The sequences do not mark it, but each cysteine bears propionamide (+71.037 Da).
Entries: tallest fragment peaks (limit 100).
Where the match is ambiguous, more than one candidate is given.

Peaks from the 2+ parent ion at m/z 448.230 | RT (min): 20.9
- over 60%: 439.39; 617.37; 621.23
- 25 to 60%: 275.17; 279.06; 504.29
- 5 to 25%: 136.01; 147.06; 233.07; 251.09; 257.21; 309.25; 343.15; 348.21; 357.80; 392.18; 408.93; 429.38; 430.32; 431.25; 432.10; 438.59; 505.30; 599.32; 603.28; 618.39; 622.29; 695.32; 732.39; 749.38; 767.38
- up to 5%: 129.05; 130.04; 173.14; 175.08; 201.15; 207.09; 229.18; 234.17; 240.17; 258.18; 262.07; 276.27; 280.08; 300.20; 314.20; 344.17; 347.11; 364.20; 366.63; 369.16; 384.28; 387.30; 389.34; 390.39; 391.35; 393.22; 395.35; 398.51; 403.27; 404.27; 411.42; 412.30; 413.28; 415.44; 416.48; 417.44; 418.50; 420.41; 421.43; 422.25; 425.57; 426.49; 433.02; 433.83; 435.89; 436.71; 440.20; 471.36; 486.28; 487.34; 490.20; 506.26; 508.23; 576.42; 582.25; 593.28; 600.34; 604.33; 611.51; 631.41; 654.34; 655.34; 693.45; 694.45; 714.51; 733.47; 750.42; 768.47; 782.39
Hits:
  YDLGGDKK - 0.99
Modifications: none
Molecular formula: C39H62N10O14
Calculated monoisotopic mass: 894.4447 Da
Explained intensity: 68%
Species: Clostridioides difficile
Residues whose order the peaks leave open: G4-D6
Explained peaks: y1 (147.06), a2 (251.09), y2-H2O (257.21), y2 (275.17), b2 (279.06), y6(2+) (309.25), b3 (392.18), b3 13C (393.22), y4-NH3 (430.32), precursor-H2O(2+) (439.39), y5-H2O (486.28), y5 (504.29), y5 13C (505.30), y6-H2O (599.32), b6-H2O (603.28), b6-H2O 13C (604.33), y6 (617.37), y6 13C (618.39), b6 (621.23), b6 13C (622.29), y7 (732.39), y7 13C (733.47), b7 (749.38), b7 13C (750.42)

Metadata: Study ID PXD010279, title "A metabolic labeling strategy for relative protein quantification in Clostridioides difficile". The biological source of the sample is Clostridioides difficile 630. Sample conditions: strain: 630Δerm; material: cells; extract: cytosolic protein fraction; medium: brain heart infusion (BHI) complex medium; time: late exponential phase; internal standard: 15N-labelled cells grown on 15N-CDCM. Peptides were generated by digestion with trypsin. The spectra come from LTQ Orbitrap Velos, and fragmentation was by CID. Fragment tolerance: 0.5 m/z.